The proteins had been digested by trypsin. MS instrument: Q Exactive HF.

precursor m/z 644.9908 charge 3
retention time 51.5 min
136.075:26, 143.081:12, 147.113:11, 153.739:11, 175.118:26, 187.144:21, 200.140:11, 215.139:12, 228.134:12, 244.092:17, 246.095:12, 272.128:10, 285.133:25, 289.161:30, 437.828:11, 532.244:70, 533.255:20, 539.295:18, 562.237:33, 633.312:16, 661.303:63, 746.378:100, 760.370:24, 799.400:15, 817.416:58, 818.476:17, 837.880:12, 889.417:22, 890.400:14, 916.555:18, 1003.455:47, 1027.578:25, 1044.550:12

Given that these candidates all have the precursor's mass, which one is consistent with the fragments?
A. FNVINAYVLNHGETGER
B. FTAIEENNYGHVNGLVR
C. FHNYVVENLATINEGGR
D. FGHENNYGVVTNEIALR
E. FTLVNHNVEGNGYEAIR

Option: C; peptide: FHNYVVENLATINEGGR. The b and y ions that match come to 1 for A, 1 for B, 12 for C, 1 for D and 1 for E.

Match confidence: 99%
Peak annotations:
136.075	immonium Y
175.118	y1
187.144	int. TI-CO
200.140	int. NL-CO
215.139	int. TI
228.134	int. NL
244.092	int. EN
285.133	b2
289.161	y3
532.244	y5
562.237	b4
633.312	a5
661.303	b5
746.378	y7
760.370	b6
799.400	y8-H2O
817.416	y8
889.417	b7
1003.455	b8
1044.550	y10